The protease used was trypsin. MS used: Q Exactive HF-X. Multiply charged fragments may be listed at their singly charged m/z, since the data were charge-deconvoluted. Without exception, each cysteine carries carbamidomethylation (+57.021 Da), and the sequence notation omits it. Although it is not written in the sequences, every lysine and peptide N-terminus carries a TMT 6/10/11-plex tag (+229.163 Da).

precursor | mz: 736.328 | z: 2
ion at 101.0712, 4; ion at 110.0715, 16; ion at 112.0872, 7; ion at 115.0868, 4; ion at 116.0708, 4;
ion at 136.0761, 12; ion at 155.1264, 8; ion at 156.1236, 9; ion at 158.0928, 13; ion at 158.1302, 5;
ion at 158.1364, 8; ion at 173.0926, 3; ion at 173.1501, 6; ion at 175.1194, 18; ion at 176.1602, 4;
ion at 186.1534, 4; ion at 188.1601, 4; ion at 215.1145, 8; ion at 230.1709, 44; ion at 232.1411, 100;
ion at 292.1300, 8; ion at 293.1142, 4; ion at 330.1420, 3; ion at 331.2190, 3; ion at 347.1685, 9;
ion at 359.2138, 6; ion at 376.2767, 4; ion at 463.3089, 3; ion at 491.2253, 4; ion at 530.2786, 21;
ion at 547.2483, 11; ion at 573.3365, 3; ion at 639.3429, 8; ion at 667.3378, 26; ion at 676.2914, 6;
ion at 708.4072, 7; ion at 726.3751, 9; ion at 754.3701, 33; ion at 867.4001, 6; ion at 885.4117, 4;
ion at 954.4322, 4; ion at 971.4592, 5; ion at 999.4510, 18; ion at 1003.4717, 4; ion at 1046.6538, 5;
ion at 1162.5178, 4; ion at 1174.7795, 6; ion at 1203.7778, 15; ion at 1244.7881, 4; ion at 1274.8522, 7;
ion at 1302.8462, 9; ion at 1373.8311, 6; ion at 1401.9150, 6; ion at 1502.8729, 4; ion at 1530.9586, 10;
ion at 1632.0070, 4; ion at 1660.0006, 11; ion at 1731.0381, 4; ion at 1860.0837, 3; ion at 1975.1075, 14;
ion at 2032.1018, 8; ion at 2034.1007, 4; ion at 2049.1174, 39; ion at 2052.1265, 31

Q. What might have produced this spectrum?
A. NADHSMNYQY
Conf.: 99%

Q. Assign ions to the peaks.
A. 101.0712 (immonium Q); 110.0715 (immonium H); 136.0761 (immonium Y); 230.1709 (whole tag); 292.1300 (y2-H2O); 293.1142 (y2-NH3); 491.2253 (b7-H2O++); 530.2786 (b3); 639.3429 (a4); 667.3378 (b4); 726.3751 (a5); 754.3701 (b5); 867.4001 (b6-H2O); 885.4117 (b6); 971.4592 (a7); 999.4510 (b7); 1162.5178 (b8)

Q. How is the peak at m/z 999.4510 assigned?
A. m/z 999.4510 corresponds to b7, i.e. the first 7 residues (NADHSMN), charge 1+.

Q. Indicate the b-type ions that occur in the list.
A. b3, b4, b5, b6, b7 and b8.